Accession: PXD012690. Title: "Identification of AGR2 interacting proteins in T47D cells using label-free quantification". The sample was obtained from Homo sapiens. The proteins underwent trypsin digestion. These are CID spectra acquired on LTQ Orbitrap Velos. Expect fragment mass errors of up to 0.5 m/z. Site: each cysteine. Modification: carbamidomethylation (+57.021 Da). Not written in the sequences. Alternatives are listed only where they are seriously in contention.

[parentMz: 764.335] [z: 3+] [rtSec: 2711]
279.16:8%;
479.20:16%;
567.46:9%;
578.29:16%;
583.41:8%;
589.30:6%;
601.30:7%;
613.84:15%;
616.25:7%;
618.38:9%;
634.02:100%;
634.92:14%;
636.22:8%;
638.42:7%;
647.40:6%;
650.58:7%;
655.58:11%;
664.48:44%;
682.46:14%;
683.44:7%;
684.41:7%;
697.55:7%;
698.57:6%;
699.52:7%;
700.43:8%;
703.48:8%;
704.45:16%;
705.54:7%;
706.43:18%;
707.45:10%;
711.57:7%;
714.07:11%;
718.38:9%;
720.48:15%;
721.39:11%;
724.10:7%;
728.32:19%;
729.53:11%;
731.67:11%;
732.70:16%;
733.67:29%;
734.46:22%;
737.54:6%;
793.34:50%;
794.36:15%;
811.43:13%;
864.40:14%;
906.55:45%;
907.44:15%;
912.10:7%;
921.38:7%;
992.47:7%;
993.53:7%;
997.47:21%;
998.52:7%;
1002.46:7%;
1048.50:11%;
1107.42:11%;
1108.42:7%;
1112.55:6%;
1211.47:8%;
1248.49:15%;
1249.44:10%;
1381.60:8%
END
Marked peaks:
479.20 y4
578.29 y5 +V
706.43 y6 +Q
793.34 y7 +S
714.07 y13++
636.22 b7
864.40 b9 +DL
921.38 b10 +G
992.47 b11 +A
1107.42 b12 +D
912.10 y17-H2O++
906.55 y8 or b18++
707.45 y6 M+1
794.36 y7 M+1
1108.42 b12 M+1
Candidate peptides:
* TGGAYGEDLGADYNLSQVCDGK as its M+1 isotope | toss-up
* TGGAYGEDLGADYN(deam)LSQVCDGK | long shot
* TGGAYGEDLGADYNLSQ(deam)VCDGK | long shot
From protein: Fatty acid synthase (FASN, P49327) | Residues: 2450-2471 | Measured neutral mass: 2289.983 Da (M+1 peak)